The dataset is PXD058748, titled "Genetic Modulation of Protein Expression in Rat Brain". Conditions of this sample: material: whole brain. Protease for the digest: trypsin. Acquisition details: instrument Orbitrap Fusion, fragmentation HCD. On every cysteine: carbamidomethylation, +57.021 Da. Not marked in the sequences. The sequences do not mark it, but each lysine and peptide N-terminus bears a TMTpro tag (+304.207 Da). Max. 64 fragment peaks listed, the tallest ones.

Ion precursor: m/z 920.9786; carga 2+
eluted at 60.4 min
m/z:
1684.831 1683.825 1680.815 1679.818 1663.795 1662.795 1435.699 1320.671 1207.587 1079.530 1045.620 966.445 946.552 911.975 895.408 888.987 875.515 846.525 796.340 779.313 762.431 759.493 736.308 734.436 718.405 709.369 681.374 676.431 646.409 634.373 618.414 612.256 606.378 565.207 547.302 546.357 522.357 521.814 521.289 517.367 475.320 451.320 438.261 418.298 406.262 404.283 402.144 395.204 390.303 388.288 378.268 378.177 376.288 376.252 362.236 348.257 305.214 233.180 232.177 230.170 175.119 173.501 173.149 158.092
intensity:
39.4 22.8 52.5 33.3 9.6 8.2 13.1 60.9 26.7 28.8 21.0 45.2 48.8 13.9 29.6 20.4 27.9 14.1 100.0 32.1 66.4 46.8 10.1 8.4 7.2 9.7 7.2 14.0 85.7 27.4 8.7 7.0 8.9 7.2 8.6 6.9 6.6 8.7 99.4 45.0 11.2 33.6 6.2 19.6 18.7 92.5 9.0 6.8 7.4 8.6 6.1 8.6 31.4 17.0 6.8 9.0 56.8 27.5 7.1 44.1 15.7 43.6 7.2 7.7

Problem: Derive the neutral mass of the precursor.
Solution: Subtract 1.00728 from the m/z and multiply the result by 2: 1839.943 Da.

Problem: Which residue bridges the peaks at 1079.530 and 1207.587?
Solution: That is a gap of 128.057, so it matches glutamine (Q) (residue mass 128.059).

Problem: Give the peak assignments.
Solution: 175.119 is y1; 395.204 is y3; 612.256 is y5; 796.340 is y7; 895.408 is y8; 966.445 is y9; 1079.530 is y10; 1207.587 is y11; 1320.671 is y12; 1435.699 is y13; 406.262 is b1; 521.289 is b2; 634.373 is b3; 762.431 is b4; 875.515 is b5; 946.552 is b6; 1045.620 is b7; 158.092 is y1-NH3; 378.177 is y3-NH3; 779.313 is y7-NH3; 378.268 is a1; 606.378 is a3; 734.436 is a4; 911.975 is prec-H2O++; 402.144 is PSGC internal; 565.207 is PSGCY internal; 305.214 is cleaved tag

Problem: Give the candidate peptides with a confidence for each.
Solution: TDIQIAVPSGCYGR
Conf.: near certain